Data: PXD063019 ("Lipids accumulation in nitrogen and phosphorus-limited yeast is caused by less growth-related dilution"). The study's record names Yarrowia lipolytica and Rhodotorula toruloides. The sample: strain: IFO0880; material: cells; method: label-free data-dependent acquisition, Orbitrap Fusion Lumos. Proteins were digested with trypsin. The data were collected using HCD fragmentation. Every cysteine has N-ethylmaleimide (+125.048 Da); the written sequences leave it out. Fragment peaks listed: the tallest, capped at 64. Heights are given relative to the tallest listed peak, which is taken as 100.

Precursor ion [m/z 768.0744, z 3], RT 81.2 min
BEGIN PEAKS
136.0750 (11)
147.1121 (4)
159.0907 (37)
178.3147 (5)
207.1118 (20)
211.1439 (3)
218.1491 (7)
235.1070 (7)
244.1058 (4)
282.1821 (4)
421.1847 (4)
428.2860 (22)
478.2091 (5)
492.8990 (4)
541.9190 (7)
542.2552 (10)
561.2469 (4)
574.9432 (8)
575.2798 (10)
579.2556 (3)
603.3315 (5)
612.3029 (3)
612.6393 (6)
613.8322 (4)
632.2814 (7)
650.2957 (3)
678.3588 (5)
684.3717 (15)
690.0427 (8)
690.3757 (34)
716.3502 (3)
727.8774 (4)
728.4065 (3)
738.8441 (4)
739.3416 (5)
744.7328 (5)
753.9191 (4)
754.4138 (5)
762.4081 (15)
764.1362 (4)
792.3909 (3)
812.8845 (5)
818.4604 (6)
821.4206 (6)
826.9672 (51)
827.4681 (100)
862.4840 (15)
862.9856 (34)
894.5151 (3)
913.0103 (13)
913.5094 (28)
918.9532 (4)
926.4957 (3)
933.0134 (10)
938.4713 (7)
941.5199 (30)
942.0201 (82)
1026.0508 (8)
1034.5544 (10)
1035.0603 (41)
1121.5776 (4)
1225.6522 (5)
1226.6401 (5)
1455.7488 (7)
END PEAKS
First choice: AYWGTAPTGRPHLGYFVPLAK
ID confidence: good
Calculated monoisotopic mass: 2301.2059 Da
Precursor error: -1.9 ppm
Matched intensity: 51%
Order not shown by the fragments: A1-Y2, P7-L13, G14-V17, P18-L19
Identified fragments: y15^2+i at 827.4681, y15^2 at 826.9672, Imm-W at 159.0907, y18^2 at 941.5199, y4 at 428.2860, a2 at 207.1118, precursor-NH3^3 at 762.4081, y16^2 at 862.4840, y17^2 at 913.0103, Imm-Y at 136.0750, y18-NH3^2 at 933.0134, y19^2 at 1034.5544, y19^3 at 690.0427, y19-NH3^2 at 1026.0508, b6-H2O at 632.2814, b2 at 235.1070, y2 at 218.1491, y15-NH3^2 at 818.4604, b4 at 478.2091, y1 at 147.1121, b3 at 421.1847, b5-H2O at 561.2469, PLA internal at 282.1821, y8 at 894.5151, b5 at 579.2556, b6 at 650.2957